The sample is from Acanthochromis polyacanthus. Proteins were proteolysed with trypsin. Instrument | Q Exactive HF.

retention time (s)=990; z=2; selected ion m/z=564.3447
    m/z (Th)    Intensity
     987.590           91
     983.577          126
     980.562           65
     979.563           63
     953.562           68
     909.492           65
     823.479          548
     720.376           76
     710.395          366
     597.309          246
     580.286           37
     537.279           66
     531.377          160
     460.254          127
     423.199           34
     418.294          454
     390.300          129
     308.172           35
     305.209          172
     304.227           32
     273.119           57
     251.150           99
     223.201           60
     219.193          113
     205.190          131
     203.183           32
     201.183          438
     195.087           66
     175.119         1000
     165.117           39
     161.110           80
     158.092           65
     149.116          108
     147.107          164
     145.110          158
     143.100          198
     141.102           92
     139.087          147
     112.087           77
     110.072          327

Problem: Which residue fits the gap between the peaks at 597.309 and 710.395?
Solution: Subtraction gives 113.086, which matches the residue mass of leucine or isoleucine (L/I) (113.084).

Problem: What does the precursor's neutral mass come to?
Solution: The value is 1126.675 Da, the product of (m/z − 1.00728) and 2.

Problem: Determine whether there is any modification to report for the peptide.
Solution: Yes, an iTRAQ 8-plex tag on the N-terminus.

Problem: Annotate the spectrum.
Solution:
* 175.119 = y1
* 418.294 = b1
* 710.395 = y6
* 110.072 = Imm-H
* 597.309 = y5
* 531.377 = b2
* 390.300 = a1
* 460.254 = y4
* 251.150 = internal LH
* 112.087 = Imm-R-NH3
* 953.562 = b6
* 195.087 = internal HG
* 158.092 = y1-NH3
* 273.119 = y2-NH3
* 580.286 = y5-NH3
* 308.172 = internal LHG
* 423.199 = internal HGLD

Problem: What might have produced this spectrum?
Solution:
1. [iTRAQ8plex]-ILHGLDR (90%)

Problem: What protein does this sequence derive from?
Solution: Hemoglobin beta embryonic-2 (A0A3Q1GA19), residues 172 to 178; number of other genes with the same peptide: 11.

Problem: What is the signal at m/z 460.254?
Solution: The ion at m/z 460.254 is y4, corresponding to the last 4 residues (GLDR), charge 1+.

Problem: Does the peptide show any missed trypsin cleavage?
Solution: Zero.